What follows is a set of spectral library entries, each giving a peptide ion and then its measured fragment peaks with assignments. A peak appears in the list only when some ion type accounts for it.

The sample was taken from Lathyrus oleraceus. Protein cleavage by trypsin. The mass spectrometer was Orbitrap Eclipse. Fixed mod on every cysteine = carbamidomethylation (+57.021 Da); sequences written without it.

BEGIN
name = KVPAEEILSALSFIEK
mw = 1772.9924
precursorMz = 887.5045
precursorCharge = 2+
m/e|Abundance %|ion
120.081|11|imm. F
129.102|57|y1-18
141.102|10|internal PA-28
147.113|11|y1
169.097|8|internal PA
228.171|12|b2
258.146|10|y2-18
276.156|12|y2
298.140|20|internal PAE
397.209|8|internal VPAE
427.184|35|internal PAEE
540.268|33|internal PAEEI
623.342|16|y5
653.351|16|internal PAEEIL
736.425|13|y6
773.924|100|y14^2
807.462|21|y7
823.452|11|y15^2
894.495|56|y8
1007.578|66|y9
1120.662|27|y10
1249.708|22|y11
1378.753|22|y12
1449.780|12|y13
1546.837|52|y14
END
Confidence: 99%